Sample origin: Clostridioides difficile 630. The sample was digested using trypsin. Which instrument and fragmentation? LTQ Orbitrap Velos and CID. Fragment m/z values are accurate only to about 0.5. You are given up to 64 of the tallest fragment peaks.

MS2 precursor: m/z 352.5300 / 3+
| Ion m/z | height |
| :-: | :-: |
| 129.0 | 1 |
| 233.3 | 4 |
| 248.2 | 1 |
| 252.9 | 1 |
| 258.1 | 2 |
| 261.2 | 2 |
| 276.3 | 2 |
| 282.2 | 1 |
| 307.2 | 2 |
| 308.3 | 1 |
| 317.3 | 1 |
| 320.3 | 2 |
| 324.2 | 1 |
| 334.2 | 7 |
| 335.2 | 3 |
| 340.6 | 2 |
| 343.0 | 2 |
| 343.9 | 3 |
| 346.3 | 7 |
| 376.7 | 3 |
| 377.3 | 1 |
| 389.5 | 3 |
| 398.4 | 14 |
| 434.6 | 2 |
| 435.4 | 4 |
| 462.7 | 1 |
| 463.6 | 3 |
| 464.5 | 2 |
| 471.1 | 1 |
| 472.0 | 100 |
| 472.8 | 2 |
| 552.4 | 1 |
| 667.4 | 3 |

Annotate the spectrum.
233.3 (a2); 276.3 (y2); 398.4 (y6++); 472.0 (y7++); 552.4 (y4)

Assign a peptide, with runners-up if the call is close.
IFKDYLEK (confidence 0.99)

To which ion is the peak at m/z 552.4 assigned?
That peak, m/z 552.4, is y4: the last 4 residues (YLEK), charge 1+.